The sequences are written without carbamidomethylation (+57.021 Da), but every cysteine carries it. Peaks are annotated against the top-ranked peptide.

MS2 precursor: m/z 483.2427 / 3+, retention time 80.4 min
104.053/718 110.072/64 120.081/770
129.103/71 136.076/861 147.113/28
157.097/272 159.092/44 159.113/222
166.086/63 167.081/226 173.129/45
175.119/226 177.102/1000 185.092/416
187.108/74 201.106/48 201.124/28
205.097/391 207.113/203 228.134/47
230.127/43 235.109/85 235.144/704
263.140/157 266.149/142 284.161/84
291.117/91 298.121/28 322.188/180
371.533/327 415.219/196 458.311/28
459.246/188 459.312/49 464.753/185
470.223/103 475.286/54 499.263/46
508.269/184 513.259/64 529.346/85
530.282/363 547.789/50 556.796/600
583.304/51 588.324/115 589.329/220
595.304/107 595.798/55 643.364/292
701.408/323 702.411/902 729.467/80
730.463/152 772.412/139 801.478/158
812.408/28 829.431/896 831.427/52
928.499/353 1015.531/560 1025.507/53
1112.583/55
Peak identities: {"y1 +R": 175.119, "y2 +F": 322.188, "y3 +H": 459.246, "y3²⁺": 230.127, "y4 +A": 530.282, "y5 +I": 643.364, "y6 +E": 772.412, "y7 +G": 829.431, "y7²⁺": 415.219, "y8 +V": 928.499, "y8²⁺": 464.753, "y9 +S": 1015.531, "y9²⁺": 508.269, "y10 +P": 1112.583, "y10²⁺": 556.796, "y10³⁺": 371.533, "b2 +GF": 205.097, "y4-NH3": 513.259, "y7-NH3": 812.408, "y9-H2O²⁺": 499.263, "y10-H2O²⁺": 547.789, "a2": 177.102, "internal VG-CO": 129.103, "internal VG": 157.097, "internal SV-CO": 159.113, "internal PS-H2O": 167.081, "internal PS": 185.092, "internal SV": 187.108, "internal PSV-H2O": 266.149, "internal PSV": 284.161, "internal PSVGE": 470.223, "internal PSVGEI": 583.304, "imm(M)": 104.053, "imm(H)": 110.072, "imm(F)": 120.081}
Sequence: GFMPSVGEIAHFR (99%)
Mods: none; Molecular formula: C66H98N18O17S; Calculated mass: 1446.7078 Da; Mass error: -1.1 ppm; Matched intensity: 66%; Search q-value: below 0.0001; Order not shown by the fragments: G1-F2

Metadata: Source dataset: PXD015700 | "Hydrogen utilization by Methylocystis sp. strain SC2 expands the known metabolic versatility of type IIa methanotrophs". Sample source (organism): Methylocystis hydrogenophila. Digestion of the proteins employed trypsin. Mass spectrometer: Q Exactive.